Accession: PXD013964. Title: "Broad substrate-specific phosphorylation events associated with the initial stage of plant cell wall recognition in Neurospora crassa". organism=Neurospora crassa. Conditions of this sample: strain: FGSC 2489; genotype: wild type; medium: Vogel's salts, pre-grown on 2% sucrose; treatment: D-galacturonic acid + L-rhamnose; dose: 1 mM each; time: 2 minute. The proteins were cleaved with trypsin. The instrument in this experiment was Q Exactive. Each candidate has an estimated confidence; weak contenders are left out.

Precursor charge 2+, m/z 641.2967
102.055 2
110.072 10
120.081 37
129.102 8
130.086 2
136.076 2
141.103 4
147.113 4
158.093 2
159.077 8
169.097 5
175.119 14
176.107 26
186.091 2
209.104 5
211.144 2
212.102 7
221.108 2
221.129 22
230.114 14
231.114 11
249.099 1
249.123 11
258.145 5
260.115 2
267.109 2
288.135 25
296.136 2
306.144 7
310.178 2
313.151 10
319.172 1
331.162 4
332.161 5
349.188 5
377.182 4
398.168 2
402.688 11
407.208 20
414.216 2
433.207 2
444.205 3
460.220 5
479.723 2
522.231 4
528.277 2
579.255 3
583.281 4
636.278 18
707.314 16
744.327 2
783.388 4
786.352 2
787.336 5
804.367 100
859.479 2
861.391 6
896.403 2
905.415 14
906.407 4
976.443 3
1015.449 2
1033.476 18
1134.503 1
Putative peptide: FTGATPAGGDTMR
How sure: confident
Theoretical neutral mass: 1280.5819 Da; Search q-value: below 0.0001; Source protein: Electron transfer flavoprotein-ubiquinone oxidoreductase (NCU04768, Q7S640); Residues: 170-182; Order taken from the database: F1-T2
Fragment annotation: immonium F at 120.081 | int(PA-CO) at 141.103 | y1-NH3 at 158.093 | int(TG) at 159.077 | int(PA) at 169.097 | y1 at 175.119 | int(TGA-H2O) at 212.102 | a2 at 221.129 | int(TGA) at 230.114 | b2-H2O at 231.114 | b2 at 249.123 | b3-H2O at 288.135 | b3 at 306.144 | int(TGAT) at 331.162 | a4 at 349.188 | b4 at 377.182 | int(PAGGD) at 398.168 | y8++ at 402.688 | y3 at 407.208 | y9-H2O++ at 444.205 | b5-H2O at 460.220 | y10-H2O++ at 479.723 | y4 at 522.231 | y5 at 579.255 | y6 at 636.278 | y7 at 707.314 | y8-H2O at 786.352 | y8-NH3 at 787.336 | y8 at 804.367 | y9 at 905.415 | b11 at 976.443 | y11 at 1033.476